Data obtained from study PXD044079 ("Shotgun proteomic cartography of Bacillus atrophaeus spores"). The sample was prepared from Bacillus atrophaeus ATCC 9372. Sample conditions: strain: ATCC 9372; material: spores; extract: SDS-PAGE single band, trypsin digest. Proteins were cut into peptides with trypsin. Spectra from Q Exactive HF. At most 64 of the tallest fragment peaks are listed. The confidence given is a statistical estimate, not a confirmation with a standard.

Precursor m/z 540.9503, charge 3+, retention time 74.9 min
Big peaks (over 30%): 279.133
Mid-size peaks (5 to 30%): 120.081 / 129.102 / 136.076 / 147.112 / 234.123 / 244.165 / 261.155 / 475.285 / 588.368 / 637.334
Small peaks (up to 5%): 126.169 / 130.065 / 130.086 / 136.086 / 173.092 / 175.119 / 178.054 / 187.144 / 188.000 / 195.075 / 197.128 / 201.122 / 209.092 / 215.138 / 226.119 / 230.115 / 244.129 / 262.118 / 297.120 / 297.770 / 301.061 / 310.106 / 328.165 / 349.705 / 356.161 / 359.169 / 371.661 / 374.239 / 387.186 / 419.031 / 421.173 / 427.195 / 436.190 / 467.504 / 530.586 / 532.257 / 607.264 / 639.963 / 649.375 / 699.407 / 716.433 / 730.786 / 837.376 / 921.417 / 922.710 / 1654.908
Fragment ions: 147.112 [y1 +K], 261.155 [y2 +N], 374.239 [y3 +I], 475.285 [y4 +T], 588.368 [y5 +I], 716.433 [y6 +Q], 129.102 [y1-H2O], 130.086 [y1-NH3], 244.129 [y2-NH3], 699.407 [y6-NH3], 195.075 [b2-NH3], 310.106 [b3-NH3], 136.076 [imm Y]
Peptide call: NPDKWYTQITINK (confident)
Modifications: none; Calculated mass: 1619.8308 Da; Share of listed intensity explained: 28%; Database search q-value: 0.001; Source protein: Cell shape-determining protein MreC (BATR1942_11775, A0ABM5LZH0); Stretches of unproven order: N1-T7